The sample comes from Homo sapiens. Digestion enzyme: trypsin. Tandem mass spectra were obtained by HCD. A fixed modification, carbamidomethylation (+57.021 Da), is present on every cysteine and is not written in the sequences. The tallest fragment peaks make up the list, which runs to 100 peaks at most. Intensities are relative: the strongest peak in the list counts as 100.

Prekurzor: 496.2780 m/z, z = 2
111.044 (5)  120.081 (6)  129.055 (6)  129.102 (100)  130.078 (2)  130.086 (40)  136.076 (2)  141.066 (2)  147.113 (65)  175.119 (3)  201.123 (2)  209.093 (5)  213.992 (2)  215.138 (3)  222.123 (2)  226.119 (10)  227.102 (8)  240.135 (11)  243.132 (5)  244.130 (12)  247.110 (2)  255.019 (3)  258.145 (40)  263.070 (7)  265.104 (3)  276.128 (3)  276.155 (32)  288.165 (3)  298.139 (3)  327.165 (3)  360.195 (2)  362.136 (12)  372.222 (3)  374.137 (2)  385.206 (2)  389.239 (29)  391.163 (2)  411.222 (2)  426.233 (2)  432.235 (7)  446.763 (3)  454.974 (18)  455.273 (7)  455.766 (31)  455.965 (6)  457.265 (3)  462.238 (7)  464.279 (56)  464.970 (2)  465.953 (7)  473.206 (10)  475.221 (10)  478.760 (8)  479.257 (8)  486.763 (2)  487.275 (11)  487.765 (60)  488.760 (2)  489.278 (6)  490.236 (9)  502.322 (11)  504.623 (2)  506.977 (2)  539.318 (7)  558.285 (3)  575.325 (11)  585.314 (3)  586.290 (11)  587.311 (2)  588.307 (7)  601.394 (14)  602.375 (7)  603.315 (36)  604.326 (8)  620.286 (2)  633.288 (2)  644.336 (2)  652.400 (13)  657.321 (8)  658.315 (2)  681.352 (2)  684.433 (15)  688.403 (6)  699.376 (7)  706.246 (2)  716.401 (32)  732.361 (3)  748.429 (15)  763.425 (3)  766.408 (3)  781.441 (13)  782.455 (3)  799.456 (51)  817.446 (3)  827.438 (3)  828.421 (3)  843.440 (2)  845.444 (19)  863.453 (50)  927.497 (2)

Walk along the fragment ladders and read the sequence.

The 2+ precursor ion, m/z 496.2780, has neutral mass 990.541 Da.

y-ion ladder, read starting at the C-terminus, from H2O plus a proton (19.018):
y1 147.113: +128.095 = K
y2 276.155: +129.042 = E
y3 389.239: +113.084 = L/I
y4 502.322: +113.083 = L/I
y5 601.394: +99.072 = V
y6 748.429: +147.035 = M(+15.99)
y7 863.453: +115.024 = D
Subtract the last y ion from the whole peptide (MH+): 128.10 = K

Start at 1.007 (a proton) and follow the b series from the N-terminus:
b2 244.130: +243.123 = a gap (could be D + K, or R + S, in either order)
b3 391.163: +147.033 = M(+15.99)
b4 490.236: +99.073 = V
b5 603.315: +113.079 = L/I
b6 716.401: +113.086 = L/I
b7 845.444: +129.043 = E
Going from the last b ion to the whole peptide (MH+ minus water): 128.09 = K

The peptide comes out as KDM(+15.99)VILEK, calculated mass 990.542 Da. The ladders do not distinguish L from I.

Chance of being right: 99%
Identified fragments:
129.102 y1-H2O
147.113 y1
487.765 precursor-NH3^2
464.279 precursor-CH4SO^2
799.456 y7-CH4SO
863.453 y7
130.086 y1-NH3
258.145 y2-H2O
603.315 b5
276.155 y2
716.401 b6
389.239 y3
845.444 b7
684.433 y6-CH4SO
748.429 y6
601.394 y5
652.400 b6-CH4SO
781.441 b7-CH4SO
362.136 internal-DM(+15.99)V
244.130 b2
586.290 b5-NH3
502.322 y4
575.325 a5
487.275 precursor-H2O^2
226.119 b2-H2O
475.221 internal-DM(+15.99)VI
473.206 b4-NH3
490.236 b4
227.102 b2-NH3
432.235 y7^2
699.376 b6-NH3
539.318 b5-CH4SO
263.070 internal-DM(+15.99)
462.238 a4
688.403 a6
243.132 internal-LE
327.165 b3-CH4SO
817.446 a7
827.438 b7-H2O
215.138 internal-LE-CO
585.314 b5-H2O
828.421 b7-NH3
360.195 internal-M(+15.99)VI
374.137 b3-NH3
391.163 b3
426.233 b4-CH4SO
247.110 internal-M(+15.99)V